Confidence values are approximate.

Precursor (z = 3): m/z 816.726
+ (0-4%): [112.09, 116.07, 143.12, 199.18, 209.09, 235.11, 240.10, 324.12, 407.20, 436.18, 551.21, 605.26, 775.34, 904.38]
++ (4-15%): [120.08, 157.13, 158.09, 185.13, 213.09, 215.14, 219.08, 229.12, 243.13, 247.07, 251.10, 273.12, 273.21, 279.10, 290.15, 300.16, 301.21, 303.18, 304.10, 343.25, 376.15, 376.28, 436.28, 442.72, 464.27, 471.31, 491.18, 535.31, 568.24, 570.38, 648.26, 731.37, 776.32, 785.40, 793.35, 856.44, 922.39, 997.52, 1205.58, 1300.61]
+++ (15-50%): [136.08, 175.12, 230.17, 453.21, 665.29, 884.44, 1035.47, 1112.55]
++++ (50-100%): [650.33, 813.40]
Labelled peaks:
175.12  y1
290.15  y2
453.21  y3
568.24  y4
665.29  y5
793.35  y6
922.39  y7
1035.47  y8
1205.58  y10
301.21  b1
464.27  b2
535.31  b3
650.33  b4
813.40  b5
884.44  b6
997.52  b7
1112.55  b8
1300.61  b10
158.09  y1-NH3
273.12  y2-NH3
436.18  y3-NH3
551.21  y4-NH3
648.26  y5-NH3
775.34  y6-H2O
776.32  y6-NH3
904.38  y7-H2O
273.21  a1
436.28  a2
785.40  a5
856.44  a6
157.13  int(AL-CO)
185.13  int(AL)
213.09  int(PD)
215.14  int(IE-CO)
219.08  int(DM-CO)
229.12  int(LD)
235.11  int(YA)
243.13  int(IE)
247.07  int(DM)
251.10  int(DY-CO)
279.10  int(DY)
300.16  int(ALD)
304.10  int(DMG)
376.15  int(PDY)
491.18  int(PDYD)
112.09  imm. R-NH3
136.08  imm. Y
230.17  intact tag
Best candidate: [TMT6plex]-AYADYALDMGIIEQPDYDR
Chance of being right: 0.99
Other possibilities: none found
Elemental formula: C106[13C]4H163N24[15N]O36S | Monoisotopic mass: 2447.1518 Da | Bond coverage: 18 of 18 | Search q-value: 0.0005 | Precursor neutral mass: 2447.156 Da

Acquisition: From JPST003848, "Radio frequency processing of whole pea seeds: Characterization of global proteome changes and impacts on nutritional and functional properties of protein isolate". The sample derives from Lathyrus oleraceus subsp. oleraceus. The sample: material: seed protein isolate. The proteins underwent trypsin digestion. The instrument was Q Exactive, and the fragmentation method was HCD.